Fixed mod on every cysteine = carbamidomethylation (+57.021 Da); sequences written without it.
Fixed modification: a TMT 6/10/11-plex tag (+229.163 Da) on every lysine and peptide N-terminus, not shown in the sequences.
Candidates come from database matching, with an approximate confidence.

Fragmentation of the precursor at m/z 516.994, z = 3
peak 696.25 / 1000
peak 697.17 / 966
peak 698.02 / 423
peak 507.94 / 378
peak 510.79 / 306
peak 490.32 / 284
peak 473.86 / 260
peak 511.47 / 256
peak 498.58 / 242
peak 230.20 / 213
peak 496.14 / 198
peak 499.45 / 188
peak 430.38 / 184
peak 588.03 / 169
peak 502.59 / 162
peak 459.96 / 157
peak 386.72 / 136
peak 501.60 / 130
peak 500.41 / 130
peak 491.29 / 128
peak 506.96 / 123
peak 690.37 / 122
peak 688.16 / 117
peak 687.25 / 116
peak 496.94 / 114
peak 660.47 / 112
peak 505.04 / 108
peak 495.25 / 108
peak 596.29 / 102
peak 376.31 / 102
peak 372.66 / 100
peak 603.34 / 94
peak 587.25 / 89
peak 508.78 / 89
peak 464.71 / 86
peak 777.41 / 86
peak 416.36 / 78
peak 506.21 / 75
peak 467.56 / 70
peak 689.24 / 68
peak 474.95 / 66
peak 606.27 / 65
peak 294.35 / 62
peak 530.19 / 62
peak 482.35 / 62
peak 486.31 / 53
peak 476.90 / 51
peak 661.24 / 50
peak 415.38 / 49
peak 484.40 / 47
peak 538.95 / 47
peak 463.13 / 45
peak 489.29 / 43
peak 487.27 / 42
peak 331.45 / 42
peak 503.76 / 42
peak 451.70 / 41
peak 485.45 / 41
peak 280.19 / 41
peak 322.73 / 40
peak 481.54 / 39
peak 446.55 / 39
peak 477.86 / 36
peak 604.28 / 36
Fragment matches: y1 376.31, b3++ 386.72, b4++ 430.38, b5++ 473.86, y2 490.32, y2 isotope 491.29, b1 or b7++ 587.25, y3 603.34, y3 isotope 604.28, y4 690.37, y5 777.41
Match: KGQSSINK
Confidence in the match: very strong
Alternatives: nothing close
Species: Homo sapiens; Residues the ladder does not order: K1-Q3

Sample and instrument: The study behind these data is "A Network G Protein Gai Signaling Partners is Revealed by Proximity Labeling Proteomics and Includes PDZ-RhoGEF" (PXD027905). The sample material stems from Homo sapiens. Cleavage enzyme: trypsin. Spectra were acquired by CID fragmentation; the instrument was Orbitrap Fusion. Fragment m/z values are accurate only to about 0.5.